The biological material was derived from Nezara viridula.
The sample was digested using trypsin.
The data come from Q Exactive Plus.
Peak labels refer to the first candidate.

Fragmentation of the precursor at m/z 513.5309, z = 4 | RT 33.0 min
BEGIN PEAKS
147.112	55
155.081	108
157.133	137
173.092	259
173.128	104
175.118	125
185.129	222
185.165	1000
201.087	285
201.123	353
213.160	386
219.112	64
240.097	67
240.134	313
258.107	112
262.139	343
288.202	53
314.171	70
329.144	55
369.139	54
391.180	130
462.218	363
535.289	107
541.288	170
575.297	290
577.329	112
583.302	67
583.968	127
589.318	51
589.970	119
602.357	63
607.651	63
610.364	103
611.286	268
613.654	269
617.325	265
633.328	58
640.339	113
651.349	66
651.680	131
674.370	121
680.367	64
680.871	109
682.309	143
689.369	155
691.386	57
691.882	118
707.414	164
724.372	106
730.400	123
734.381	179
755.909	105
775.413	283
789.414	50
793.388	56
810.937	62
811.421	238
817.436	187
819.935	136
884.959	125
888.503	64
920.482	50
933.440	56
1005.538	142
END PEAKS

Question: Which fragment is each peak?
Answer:
157.13: LA-CO internal
173.09: AE-CO internal
173.13: TV-CO internal
185.13: LA internal
185.17: a(2)
201.09: AE internal
201.12: TV internal
213.16: b(2)
240.10: EQ-H2O internal
258.11: EQ internal
262.14: y(2)
314.17: LAE internal
329.14: AEQ internal
391.18: y(3)
462.22: y(4)
541.29: b(5)
575.30: y(5)
577.33: y(10)++
589.97: y(15)+++
613.65: y(16)+++
651.35: y(17)+++
651.68: y(17)+++ isotope
674.37: y(6)
680.37: b(12)-H2O++
689.37: b(12)++
691.39: y(12)++
730.40: b(13)-NH3++
755.91: y(13)++
775.41: y(7)
810.94: y(14)-H2O++
811.42: y(14)-NH3++
819.94: y(14)++
888.50: y(8)

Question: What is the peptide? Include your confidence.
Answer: VLAEQELDKHLTVIAEKD
Certainty: 99%
Could also be: none in contention

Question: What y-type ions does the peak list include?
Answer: y2, y3, y4, y5, y6, y7, y8, y10, y12, y13, y14, y15, y16 and y17.